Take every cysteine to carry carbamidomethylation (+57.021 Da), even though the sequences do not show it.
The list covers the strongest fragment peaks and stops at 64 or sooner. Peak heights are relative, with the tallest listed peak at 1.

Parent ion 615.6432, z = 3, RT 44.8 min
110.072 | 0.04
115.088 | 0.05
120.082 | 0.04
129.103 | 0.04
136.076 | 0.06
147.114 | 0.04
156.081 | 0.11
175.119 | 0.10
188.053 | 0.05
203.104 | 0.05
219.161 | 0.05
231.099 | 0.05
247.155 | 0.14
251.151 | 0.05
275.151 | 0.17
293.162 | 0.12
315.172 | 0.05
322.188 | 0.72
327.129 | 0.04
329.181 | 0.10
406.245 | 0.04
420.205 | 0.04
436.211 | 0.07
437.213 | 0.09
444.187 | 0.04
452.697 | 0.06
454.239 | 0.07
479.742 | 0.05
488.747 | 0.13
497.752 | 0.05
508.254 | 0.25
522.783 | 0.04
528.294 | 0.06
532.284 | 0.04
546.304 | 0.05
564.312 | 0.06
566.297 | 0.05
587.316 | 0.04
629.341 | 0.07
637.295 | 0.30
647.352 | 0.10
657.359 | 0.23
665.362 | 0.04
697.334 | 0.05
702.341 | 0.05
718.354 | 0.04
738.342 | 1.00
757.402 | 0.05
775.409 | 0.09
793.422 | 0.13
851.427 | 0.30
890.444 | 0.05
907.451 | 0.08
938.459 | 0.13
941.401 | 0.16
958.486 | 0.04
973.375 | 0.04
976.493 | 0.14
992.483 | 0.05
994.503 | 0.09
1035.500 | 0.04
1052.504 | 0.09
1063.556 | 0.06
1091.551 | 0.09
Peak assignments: 110.07 (Imm-H), 120.08 (Imm-F), 175.12 (y1), 203.10 (int TT), 231.10 (int TE), 251.15 (int HL), 275.15 (b2-H2O), 293.16 (b2), 322.19 (y2), 406.25 (b3), 437.21 (y3), 454.24 (b8²⁺), 488.75 (b9-H2O²⁺), 497.75 (b9²⁺), 508.25 (y4), 546.30 (b5-H2O), 564.31 (b5), 637.30 (y5), 647.35 (b6-H2O), 665.36 (b6), 738.34 (y6), 775.41 (b7-H2O), 793.42 (b7), 851.43 (y7), 890.44 (b8-NH3), 938.46 (y8), 976.49 (b9-H2O), 994.50 (b9), 1052.50 (y9)
What it could be:
1. [Acetyl]-LHLGTTQNSLTEADFR [99%]
Formula: C79H125N23O28 | Calculated monoisotopic mass: 1843.9064 Da | Precursor mass error: +0.7 ppm | Explained intensity: 67% | Bond coverage: 13 of 15 | Source protein: Vacuolar protein sorting-associated protein 4B (VPS4B, O75351) | Protein positions: 312-327 | Observed mass: 1843.908 Da | Residues whose order the peaks leave open: L1-H2, G4-T5

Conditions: The analysed material came from Homo sapiens. Digested with trypsin. Fragmented using HCD.